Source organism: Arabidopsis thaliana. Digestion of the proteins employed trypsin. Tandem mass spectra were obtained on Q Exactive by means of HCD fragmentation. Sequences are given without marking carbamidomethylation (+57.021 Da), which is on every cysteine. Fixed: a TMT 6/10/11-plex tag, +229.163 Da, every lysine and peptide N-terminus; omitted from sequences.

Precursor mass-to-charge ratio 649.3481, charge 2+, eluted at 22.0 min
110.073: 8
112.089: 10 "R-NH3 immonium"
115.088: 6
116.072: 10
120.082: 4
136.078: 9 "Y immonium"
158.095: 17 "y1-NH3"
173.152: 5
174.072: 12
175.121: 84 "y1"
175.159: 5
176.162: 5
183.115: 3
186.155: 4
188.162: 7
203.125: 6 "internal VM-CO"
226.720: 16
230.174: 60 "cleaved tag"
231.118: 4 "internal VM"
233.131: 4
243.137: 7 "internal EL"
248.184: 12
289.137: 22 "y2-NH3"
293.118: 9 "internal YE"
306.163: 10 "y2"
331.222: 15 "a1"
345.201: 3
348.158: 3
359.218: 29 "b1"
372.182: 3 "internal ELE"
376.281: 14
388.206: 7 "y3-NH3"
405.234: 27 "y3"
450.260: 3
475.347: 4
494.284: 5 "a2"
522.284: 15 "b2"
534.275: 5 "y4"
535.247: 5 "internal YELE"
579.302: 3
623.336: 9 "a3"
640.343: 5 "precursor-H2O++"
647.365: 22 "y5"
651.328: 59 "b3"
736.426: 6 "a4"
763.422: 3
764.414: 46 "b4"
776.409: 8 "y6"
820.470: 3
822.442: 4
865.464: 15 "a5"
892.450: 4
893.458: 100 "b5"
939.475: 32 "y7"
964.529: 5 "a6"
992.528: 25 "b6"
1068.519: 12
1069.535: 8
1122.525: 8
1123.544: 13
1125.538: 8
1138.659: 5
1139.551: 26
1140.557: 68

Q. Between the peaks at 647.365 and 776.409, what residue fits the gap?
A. The separation is 129.044, consistent with glutamate (E) at residue mass 129.043.

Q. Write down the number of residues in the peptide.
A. The peptide has 8 residues.

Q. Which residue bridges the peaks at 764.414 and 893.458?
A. The step is 129.044; glutamate (E) has residue mass 129.043 and matches it.

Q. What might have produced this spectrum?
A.
1. EYELEVMR	0.99

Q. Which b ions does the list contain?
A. b1, b2, b3, b4, b5 and b6.

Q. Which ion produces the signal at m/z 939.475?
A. The ion at m/z 939.475 is y7, corresponding to the last 7 residues (YELEVMR), charge 1+.

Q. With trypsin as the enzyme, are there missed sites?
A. No.

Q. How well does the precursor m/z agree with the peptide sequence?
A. The theoretical m/z is 649.3366, which gives an error of +17.7 ppm.